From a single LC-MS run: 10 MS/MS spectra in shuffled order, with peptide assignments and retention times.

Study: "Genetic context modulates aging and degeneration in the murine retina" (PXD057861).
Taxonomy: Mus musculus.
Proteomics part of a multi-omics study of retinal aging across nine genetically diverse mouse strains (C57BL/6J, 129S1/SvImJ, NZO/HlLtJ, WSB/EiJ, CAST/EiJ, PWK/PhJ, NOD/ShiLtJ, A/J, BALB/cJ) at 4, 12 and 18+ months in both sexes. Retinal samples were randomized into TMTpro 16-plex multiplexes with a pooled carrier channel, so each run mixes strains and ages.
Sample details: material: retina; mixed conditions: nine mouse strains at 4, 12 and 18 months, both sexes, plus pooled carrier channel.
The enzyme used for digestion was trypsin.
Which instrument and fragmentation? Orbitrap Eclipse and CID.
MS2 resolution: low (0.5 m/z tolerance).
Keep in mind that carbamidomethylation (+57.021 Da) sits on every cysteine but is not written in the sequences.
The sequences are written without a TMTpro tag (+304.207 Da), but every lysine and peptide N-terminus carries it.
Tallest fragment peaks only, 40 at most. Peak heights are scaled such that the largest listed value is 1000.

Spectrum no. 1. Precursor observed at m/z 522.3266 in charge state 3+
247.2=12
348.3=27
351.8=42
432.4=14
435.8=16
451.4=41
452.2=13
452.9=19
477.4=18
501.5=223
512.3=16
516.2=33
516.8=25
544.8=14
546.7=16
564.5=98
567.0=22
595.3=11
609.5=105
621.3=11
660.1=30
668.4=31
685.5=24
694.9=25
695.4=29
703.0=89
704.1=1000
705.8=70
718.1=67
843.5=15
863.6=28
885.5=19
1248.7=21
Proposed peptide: AGLRPSDLK
Est. probability: 99%
Other possibilities: n/a
What each peak is: 348.3 -> a1 | 351.8 -> b4^2 | 451.4 -> y1 | 452.2 -> y1+i | 501.5 -> b7^2 or y6-H2O^2 | 564.5 -> y2 | 567.0 -> y7^2 | 685.5 -> b4-NH3 | 863.6 -> y5
RT (min): 55.1

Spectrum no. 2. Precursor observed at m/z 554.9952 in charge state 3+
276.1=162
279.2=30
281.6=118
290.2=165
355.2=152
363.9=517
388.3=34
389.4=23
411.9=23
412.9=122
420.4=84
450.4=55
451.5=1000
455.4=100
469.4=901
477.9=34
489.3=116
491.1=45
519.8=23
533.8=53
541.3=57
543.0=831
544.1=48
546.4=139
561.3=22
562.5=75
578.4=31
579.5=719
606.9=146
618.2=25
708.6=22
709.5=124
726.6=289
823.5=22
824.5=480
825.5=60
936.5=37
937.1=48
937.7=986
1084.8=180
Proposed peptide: QIYDIFQK
Est. probability: 99%
Other possibilities: n/a
What each peak is: 290.2 -> y2^2 | 363.9 -> y3^2 | 412.9 -> b4^2 | 420.4 -> y4^2 | 451.5 -> y1 | 469.4 -> b5^2 | 477.9 -> y5^2 | 533.8 -> b6-H2O^2 | 543.0 -> b6^2 | 546.4 -> b2 | 562.5 -> y2-NH3 | 579.5 -> y2 | 606.9 -> b7^2 or y7-H2O^2 | 708.6 -> y3-H2O | 709.5 -> b3 | 726.6 -> y3 | 824.5 -> b4 | 825.5 -> b4+i | 937.7 -> b5 | 1084.8 -> b6
RT (min): 101.3

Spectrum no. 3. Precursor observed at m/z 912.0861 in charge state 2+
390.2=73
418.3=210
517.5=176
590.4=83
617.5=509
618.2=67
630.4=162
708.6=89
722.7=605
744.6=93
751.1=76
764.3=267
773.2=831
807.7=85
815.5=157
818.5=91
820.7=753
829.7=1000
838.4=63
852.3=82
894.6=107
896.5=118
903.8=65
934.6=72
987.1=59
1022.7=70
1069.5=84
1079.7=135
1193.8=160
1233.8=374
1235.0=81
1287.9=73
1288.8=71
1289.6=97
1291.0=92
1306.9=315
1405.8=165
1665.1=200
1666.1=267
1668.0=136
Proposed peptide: LVINGKPITIF
Est. probability: 99%
Other possibilities: n/a
What each peak is: 390.2 -> a1 | 418.3 -> b1 | 517.5 -> b2 | 590.4 -> y5 | 617.5 -> b6^2 | 630.4 -> b3 | 722.7 -> b8^2 | 744.6 -> b4 | 773.2 -> b9^2 | 820.7 -> b10-H2O^2 | 829.7 -> b10^2 | 1022.7 -> y6 | 1079.7 -> y7 | 1193.8 -> y8 | 1233.8 -> b6 | 1306.9 -> y9 | 1405.8 -> y10
RT (min): 122.6

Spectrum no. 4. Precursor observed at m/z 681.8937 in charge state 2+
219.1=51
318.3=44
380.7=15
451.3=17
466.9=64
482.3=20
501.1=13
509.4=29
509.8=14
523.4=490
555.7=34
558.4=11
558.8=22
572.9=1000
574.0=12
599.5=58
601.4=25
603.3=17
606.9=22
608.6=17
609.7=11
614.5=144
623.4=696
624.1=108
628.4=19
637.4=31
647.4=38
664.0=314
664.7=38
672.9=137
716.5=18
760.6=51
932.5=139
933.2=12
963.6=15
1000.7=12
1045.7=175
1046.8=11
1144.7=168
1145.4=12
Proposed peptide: DVQIGDIVTV
Est. probability: 99%
Other possibilities: n/a
What each peak is: 219.1 -> y2 | 318.3 -> y3 | 647.4 -> b3 | 672.9 -> parent-H2O^2 | 760.6 -> b4 | 932.5 -> b6 | 1045.7 -> b7 | 1046.8 -> b7+i | 1144.7 -> b8
RT (min): 116.8

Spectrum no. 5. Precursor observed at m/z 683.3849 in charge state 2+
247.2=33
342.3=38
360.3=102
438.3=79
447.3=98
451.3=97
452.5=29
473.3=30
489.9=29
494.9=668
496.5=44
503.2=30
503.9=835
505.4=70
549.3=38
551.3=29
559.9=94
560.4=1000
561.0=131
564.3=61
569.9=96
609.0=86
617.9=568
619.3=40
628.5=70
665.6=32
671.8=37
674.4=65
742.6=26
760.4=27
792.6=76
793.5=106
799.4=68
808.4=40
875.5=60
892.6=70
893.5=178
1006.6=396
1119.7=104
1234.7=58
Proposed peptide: MLDQTLLDL
Est. probability: 99%
Other possibilities: n/a
What each peak is: 247.2 -> y2 | 342.3 -> y3-H2O | 360.3 -> y3 | 473.3 -> y4 | 549.3 -> b2 | 674.4 -> parent-H2O^2 | 792.6 -> b4 | 799.4 -> y7-H2O | 875.5 -> b5-H2O | 893.5 -> b5 | 1006.6 -> b6 | 1119.7 -> b7 | 1234.7 -> b8
RT (min): 141.6

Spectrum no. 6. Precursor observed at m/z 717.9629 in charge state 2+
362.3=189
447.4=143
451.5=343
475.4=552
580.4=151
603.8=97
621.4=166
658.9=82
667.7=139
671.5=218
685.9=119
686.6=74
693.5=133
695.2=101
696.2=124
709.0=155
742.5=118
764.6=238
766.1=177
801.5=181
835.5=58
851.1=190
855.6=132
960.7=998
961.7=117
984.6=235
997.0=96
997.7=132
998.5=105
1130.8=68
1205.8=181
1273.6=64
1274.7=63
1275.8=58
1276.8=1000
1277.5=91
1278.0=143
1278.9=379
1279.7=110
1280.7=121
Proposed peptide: GLPVALEK
Est. probability: 95%
Other possibilities: n/a
What each peak is: 362.3 -> b1 | 447.4 -> a2 | 451.5 -> y1 | 475.4 -> b2 | 580.4 -> y2 | 671.5 -> b4 | 693.5 -> y3 | 709.0 -> parent-H2O^2 | 742.5 -> b5 | 764.6 -> y4 | 855.6 -> b6 | 960.7 -> y6 | 961.7 -> y6+i | 984.6 -> b7
RT (min): 84.8

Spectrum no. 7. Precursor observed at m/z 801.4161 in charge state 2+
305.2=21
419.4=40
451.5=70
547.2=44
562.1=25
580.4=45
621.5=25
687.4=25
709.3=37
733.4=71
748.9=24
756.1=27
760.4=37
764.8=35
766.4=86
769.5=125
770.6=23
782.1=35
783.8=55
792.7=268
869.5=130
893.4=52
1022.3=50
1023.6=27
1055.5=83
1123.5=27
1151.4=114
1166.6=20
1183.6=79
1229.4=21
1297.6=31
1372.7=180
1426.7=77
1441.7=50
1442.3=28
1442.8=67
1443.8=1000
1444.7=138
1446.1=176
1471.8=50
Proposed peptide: NQWCEEK
Est. probability: 99%
Other possibilities: n/a
What each peak is: 419.4 -> b1 | 451.5 -> y1 | 547.2 -> b2 | 580.4 -> y2 | 709.3 -> y3 | 733.4 -> b3 | 792.7 -> parent-H2O^2 | 869.5 -> y4 | 893.4 -> b4 | 1022.3 -> b5 | 1055.5 -> y5 | 1123.5 -> a6 | 1151.4 -> b6 | 1166.6 -> y6-NH3 | 1183.6 -> y6
RT (min): 52.2

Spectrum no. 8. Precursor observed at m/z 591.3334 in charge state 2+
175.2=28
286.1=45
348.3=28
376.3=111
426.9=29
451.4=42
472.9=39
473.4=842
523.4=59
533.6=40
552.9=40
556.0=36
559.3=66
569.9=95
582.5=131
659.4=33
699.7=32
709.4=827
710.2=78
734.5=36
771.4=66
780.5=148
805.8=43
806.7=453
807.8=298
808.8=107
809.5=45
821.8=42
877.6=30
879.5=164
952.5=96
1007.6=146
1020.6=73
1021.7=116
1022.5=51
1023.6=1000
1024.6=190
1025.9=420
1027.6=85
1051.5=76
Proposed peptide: AFADAVQR
Est. probability: 99%
Other possibilities: n/a
What each peak is: 175.2 -> y1 | 348.3 -> a1 | 376.3 -> b1 | 473.4 -> y4 | 523.4 -> b2 | 582.5 -> parent-H2O^2 | 659.4 -> y6 | 709.4 -> b4 | 710.2 -> b4+i | 780.5 -> b5 | 806.7 -> y7 | 807.8 -> y7+i | 879.5 -> b6 | 1007.6 -> b7
RT (min): 53.8

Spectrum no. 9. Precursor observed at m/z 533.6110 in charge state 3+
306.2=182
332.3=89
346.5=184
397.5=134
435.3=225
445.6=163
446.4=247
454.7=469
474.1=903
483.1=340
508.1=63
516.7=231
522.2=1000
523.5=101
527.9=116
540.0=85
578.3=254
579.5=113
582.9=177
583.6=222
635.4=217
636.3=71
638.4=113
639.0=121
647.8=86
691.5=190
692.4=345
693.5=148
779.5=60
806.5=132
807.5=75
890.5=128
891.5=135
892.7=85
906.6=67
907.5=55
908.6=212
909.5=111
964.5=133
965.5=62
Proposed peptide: SWIDTGLSEMR
Est. probability: 99%
Other possibilities: n/a
What each peak is: 306.2 -> y2 | 397.5 -> y7^2 | 435.3 -> y3 | 454.7 -> y8^2 or b5^2 | 474.1 -> b6-H2O^2 | 483.1 -> b6^2 | 522.2 -> y4 | 527.9 -> parent-H2O^3 | 578.3 -> b2 | 579.5 -> b2+i | 582.9 -> b8^2 | 635.4 -> y5 | 636.3 -> y5+i | 638.4 -> b9-H2O^2 | 691.5 -> b3 | 692.4 -> y6 | 693.5 -> y6+i | 806.5 -> b4 | 807.5 -> b4+i | 890.5 -> y8-H2O | 891.5 -> y8-NH3 | 908.6 -> y8 | 909.5 -> y8+i | 964.5 -> b6 | 965.5 -> b6+i
RT (min): 96.3

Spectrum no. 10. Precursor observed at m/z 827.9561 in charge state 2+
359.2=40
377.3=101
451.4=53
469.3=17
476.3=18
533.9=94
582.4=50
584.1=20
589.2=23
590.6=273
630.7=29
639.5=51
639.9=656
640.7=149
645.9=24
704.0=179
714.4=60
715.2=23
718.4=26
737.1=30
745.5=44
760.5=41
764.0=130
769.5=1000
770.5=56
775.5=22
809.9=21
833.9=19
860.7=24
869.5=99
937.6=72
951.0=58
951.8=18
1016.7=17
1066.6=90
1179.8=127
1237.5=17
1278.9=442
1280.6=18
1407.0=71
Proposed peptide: LGFSEVELVQMV
Est. probability: 99%
Other possibilities: n/a
What each peak is: 359.2 -> y3-H2O | 377.3 -> y3 | 476.3 -> y4 | 589.2 -> y5 | 718.4 -> y6 | 937.6 -> b6 | 1066.6 -> b7 | 1179.8 -> b8 | 1278.9 -> b9 | 1407.0 -> b10
RT (min): 146.3